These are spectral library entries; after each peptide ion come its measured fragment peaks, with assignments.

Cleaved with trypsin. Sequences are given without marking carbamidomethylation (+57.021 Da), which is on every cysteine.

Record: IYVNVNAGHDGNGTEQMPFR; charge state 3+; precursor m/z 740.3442
249.1541|196 = a2+; 277.1500|116 = b2+; 278.1757|18; 376.2175|85 = b3+; 419.2333|53 = y3+;
477.2443|20; 490.2590|27 = b4+; 531.7432|19 = y9-NH3++; 561.3370|25; 637.2789|21;
648.6302|27; 664.3492|18; 669.3390|18; 674.2363|25; 678.3361|64 = y5+;
697.3069|21; 723.3250|32 = y13++; 807.3792|34 = y6+; 816.8671|21; 865.3871|66 = y16++;
867.3895|20; 914.8912|21; 923.4365|35; 928.3972|32; 951.4680|55 = b9-NH3+;
966.4365|18; 993.9586|19; 1136.5168|21 = y10+; 1177.6534|67; 1445.6078|86 = y13+;
1613.7153|46; 1630.6859|214 = y15+; 1843.8057|554 = y17+; 1924.8624|54 = y18-H2O+; 1942.8706|758 = y18+;
2105.9373|370 = y19+; 2184.9758|49; 2200.9980|262; 2219.0159|1000 = precursor+; 2220.9700|89
Certainty: secure, 99%

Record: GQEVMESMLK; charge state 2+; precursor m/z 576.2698
241.0799|31; 298.0947|45; 312.1490|32; 315.1263|205 = b3+; 342.1413|38;
348.1182|74 = MES internal; 369.1713|68; 386.1986|53 = a4+; 391.2322|47 = y3+; 397.1660|58 = b4-NH3+;
414.1922|69 = b4+; 429.1815|50; 429.2071|37; 461.2029|43 = ESML internal; 478.2633|230 = y4+;
479.1529|35; 489.1965|45 = EVME internal; 500.2112|33; 520.7515|47; 528.2115|43 = b5-NH3+;
545.2385|38 = b5+; 549.7409|50; 558.2162|41; 558.7495|92; 560.2180|29;
589.2985|81 = y5-H2O+; 607.3068|373 = y5+; 647.3302|45; 689.2534|58; 738.3246|33;
738.3464|1000 = y6+; 837.3973|68; 837.4171|625 = y7+; 875.4472|126; 948.4549|59 = y8-H2O+;
966.4615|530 = y8+; 1076.4886|84 = y9-H2O+; 1098.4683|123; 1116.4872|219; 1134.5109|136
Certainty: secure, 99%